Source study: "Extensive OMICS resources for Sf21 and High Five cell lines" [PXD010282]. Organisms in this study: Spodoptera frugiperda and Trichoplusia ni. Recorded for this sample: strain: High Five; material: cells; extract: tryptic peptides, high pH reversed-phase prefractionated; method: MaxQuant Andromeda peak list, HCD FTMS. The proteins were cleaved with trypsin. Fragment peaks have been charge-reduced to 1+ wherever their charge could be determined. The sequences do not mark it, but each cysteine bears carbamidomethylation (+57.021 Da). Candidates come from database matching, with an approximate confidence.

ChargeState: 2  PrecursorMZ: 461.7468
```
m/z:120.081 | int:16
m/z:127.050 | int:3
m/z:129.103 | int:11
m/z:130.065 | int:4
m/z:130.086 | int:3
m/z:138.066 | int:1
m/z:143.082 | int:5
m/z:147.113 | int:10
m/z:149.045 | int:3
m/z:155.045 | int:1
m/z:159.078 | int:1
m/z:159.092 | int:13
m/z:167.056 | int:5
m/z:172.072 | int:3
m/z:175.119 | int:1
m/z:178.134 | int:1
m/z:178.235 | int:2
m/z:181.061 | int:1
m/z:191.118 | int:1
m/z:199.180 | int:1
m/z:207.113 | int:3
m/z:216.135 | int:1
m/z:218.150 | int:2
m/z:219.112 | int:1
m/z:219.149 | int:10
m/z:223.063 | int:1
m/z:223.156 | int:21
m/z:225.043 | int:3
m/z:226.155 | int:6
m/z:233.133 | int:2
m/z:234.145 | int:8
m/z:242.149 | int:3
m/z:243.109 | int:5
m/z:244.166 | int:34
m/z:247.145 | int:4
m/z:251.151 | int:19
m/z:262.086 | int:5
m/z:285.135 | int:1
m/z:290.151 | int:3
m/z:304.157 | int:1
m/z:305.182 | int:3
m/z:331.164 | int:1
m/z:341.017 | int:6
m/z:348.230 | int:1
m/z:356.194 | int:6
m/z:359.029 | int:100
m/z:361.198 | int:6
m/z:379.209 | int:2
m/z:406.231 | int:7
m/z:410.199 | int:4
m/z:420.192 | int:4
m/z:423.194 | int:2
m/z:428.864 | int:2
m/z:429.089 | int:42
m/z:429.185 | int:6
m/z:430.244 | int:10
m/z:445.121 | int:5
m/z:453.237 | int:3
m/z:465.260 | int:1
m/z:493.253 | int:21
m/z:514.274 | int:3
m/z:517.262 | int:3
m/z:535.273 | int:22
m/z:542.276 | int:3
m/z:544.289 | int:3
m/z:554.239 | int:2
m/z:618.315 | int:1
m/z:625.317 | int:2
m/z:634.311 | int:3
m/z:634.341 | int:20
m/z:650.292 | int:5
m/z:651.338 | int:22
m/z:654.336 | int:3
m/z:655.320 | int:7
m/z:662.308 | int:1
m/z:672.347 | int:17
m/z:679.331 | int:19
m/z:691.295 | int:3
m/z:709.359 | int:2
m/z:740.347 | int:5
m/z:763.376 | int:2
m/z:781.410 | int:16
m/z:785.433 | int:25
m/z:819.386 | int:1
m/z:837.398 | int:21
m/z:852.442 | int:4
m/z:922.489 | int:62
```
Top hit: HLQNWPK (prob. 99%)
Modifications: none; Chemical formula: C43H63N13O10; Mass error: -3.3 ppm; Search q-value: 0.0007; Order not shown by the fragments: none
Labelled peaks:
m/z 129.103: y1-H2O
m/z 130.086: y1-NH3
m/z 147.113: y1
m/z 159.092: imm(W)
m/z 223.156: a2
m/z 226.155: y2-H2O
m/z 244.166: y2
m/z 251.151: b2
m/z 331.164: b5-H2O 2+
m/z 356.194: LQN internal
m/z 361.198: b3-H2O
m/z 379.209: b3
m/z 430.244: y3
m/z 453.237: precursor-NH3 2+
m/z 465.260: a4
m/z 493.253: b4
m/z 542.276: LQNW internal
m/z 544.289: y4
m/z 651.338: a5
m/z 655.320: y5-NH3
m/z 662.308: b5-NH3
m/z 672.347: y5
m/z 679.331: b5
m/z 785.433: y6
m/z 922.489: precursor